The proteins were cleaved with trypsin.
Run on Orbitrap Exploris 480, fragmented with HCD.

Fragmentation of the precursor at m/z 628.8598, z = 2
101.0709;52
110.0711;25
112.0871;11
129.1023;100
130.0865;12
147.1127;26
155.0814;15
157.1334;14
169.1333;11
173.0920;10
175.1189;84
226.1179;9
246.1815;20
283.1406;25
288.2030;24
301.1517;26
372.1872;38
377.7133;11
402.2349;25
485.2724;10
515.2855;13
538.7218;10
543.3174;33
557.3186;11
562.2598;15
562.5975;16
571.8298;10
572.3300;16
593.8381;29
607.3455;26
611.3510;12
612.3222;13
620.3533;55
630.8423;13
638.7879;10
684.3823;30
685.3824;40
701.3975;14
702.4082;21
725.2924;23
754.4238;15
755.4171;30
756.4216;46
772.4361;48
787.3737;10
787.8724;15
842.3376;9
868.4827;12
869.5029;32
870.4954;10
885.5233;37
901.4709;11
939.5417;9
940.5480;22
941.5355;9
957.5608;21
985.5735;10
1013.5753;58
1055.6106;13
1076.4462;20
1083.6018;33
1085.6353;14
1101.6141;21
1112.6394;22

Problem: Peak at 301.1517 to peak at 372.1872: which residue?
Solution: The difference is 71.0355, which corresponds to alanine (A), residue mass 71.0371.

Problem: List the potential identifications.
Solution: ATQALAGALRER (99%)

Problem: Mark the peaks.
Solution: 101.0709 (Imm-Q); 112.0871 (Imm-R-NH3); 155.0814 (b2-H2O); 173.0920 (b2); 175.1189 (y1); 283.1406 (b3-H2O); 301.1517 (b3); 372.1872 (b4); 377.7133 (y7-H2O 2+); 485.2724 (b5); 620.3533 (p-NH3 2+); 684.3823 (y6-NH3); 701.3975 (y6); 754.4238 (y7-H2O); 755.4171 (y7-NH3); 772.4361 (y7); 885.5233 (y8); 939.5417 (y9-NH3)

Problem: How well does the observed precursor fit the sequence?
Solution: m/z (calc) = 628.8571; error = +4.3 ppm.

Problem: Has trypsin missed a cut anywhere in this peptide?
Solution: Missed after R10; count 1.

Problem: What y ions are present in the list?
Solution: y1, y6, y7 and y8.

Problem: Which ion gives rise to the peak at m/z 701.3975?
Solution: You are looking at y6 at m/z 701.3975, which corresponds to the last 6 residues (GALRER), charge 1+.